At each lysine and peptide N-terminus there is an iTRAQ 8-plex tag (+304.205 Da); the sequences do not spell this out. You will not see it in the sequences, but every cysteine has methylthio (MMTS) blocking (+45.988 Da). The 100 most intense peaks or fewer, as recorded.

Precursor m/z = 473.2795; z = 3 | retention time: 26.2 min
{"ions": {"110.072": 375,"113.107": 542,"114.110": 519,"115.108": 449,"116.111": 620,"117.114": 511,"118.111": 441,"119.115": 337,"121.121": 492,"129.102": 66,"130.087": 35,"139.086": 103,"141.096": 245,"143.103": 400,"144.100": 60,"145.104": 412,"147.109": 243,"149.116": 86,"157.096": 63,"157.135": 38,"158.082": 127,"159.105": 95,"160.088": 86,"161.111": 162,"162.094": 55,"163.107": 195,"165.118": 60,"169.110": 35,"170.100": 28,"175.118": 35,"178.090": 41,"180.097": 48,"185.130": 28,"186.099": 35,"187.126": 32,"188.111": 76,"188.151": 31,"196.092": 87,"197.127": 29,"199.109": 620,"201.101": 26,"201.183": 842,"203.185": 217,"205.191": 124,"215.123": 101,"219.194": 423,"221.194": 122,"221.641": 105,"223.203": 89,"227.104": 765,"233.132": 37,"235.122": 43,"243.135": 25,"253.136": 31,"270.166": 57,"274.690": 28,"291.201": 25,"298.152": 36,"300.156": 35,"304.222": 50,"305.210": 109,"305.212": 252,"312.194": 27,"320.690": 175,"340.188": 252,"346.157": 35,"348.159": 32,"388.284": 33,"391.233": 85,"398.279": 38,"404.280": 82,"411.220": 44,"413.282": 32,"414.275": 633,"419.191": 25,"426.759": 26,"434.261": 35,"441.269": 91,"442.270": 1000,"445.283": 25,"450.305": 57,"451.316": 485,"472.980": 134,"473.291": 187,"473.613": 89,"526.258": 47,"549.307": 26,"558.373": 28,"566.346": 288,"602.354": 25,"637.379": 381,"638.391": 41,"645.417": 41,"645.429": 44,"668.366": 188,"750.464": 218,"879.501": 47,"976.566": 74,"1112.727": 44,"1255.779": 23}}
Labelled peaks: y1 +K at 451.316 | y2 +D at 566.346 | y3 +A at 637.379 | y4 +L at 750.464 | y5 +E at 879.501 | y6 +P at 976.566 | b1 +H at 442.270 | b1++ at 221.641 | b2++ +P at 270.166 | b3 +E at 668.366 | b4++ +L at 391.233 | a1 at 414.275 | internal LAD at 300.156 | internal PEL at 340.188 | internal PELA at 411.220 | H immonium at 110.072 | cleaved tag at 305.212 | reporter ion at 113.107 | reporter ion at 114.110 | reporter ion at 115.108 | reporter ion at 116.111 | reporter ion at 117.114 | reporter ion at 118.111 | reporter ion at 119.115 | reporter ion at 121.121
Best hit: HPELADK
Probability correct: 99%
Modifications: only the fixed ones
Chemical formula: C49[13C]14H104N16[15N]2O18
Calculated mass: 1416.8186 Da
Precursor error: -1.4 ppm
Cleavages seen: 6 of 6
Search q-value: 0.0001
Neutral mass: 1416.817 Da

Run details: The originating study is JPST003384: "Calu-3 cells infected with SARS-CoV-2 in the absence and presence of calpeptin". Biological source: Homo sapiens. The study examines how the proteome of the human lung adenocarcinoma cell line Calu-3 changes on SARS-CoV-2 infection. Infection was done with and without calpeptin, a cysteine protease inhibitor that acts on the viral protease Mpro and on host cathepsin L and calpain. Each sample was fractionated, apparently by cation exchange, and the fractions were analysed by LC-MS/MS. The peptides come from proteins digested with trypsin. The measurements were made on TripleTOF 5600.